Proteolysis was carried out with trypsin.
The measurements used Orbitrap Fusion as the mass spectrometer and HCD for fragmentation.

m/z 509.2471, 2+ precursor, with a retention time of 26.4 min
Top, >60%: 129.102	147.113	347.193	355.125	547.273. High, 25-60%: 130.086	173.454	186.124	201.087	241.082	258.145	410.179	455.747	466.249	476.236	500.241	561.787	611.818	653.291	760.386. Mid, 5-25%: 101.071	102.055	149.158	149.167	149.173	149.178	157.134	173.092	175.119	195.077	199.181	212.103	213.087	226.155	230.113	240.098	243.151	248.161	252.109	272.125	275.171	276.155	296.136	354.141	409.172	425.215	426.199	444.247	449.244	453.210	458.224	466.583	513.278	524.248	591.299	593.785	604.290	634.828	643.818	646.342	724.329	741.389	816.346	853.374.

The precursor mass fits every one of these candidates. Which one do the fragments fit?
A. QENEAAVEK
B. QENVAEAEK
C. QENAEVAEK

B, i.e. QENVAEAEK. Per candidate, the matched b and y ions number 4 for A, 7 for B and 5 for C.

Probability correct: 0.99
Matched peaks: y5 547.27 | y1 147.11 | y1-18 129.10 | b3-17 355.13 | y3 347.19 | y1-17 130.09 | p-18^2 500.24 | b2-17 241.08 | b6-18 653.29 | y2-18 258.15 | y4 476.24 | y7 760.39 | int(AE) 201.09 | y2 276.16 | b2-18 240.10 | b7-18 724.33 | y6 646.34 | b4-18 453.21 | b3-18 354.14 | b5-18 524.25 | immonium E 102.06 | y4-18 458.22 | int(AE-28) 173.09 | a2 230.11 | a1 101.07 | int(AEA) 272.13 | b8-18 853.37